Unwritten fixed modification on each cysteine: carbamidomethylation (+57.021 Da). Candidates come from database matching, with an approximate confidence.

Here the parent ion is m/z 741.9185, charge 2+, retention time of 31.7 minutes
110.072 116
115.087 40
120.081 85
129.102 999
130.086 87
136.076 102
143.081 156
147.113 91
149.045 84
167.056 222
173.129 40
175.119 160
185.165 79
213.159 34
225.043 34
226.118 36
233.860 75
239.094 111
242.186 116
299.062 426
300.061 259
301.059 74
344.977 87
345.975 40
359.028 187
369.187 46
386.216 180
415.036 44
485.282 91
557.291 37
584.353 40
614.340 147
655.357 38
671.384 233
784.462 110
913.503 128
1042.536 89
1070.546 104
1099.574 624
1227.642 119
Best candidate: (carb)-VIKGEEISVVPNR - 0.99
Mods: carbamylation on the N-terminus
Intensity explained: 35%
Backbone bonds with an ion: 11 of 12
From protein: Interleukin-36 receptor antagonist protein (IL36RN, Q9UBH0)
Taxon: Homo sapiens
Order not shown by the fragments: P11-N12
Interpreted peaks: [(115.087, "a1+"), (143.081, "b1+"), (175.119, "y1+"), (369.187, "y3-NH3+"), (386.216, "y3+"), (485.282, "y4+"), (584.353, "y5+"), (614.340, "y11++"), (671.384, "y6+"), (784.462, "y7+"), (913.503, "y8+"), (1042.536, "y9+"), (1099.574, "y10+")]

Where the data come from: Sample source (organism): Homo sapiens. Sample conditions: material: lung tissue; clinical group: lung squamous cell carcinoma tumor; method: label-free LC-MS/MS, Q Exactive, basic reversed-phase fractionation; fraction: bRPLC fraction 02. The proteins underwent trypsin digestion. Tandem mass spectra were obtained by HCD.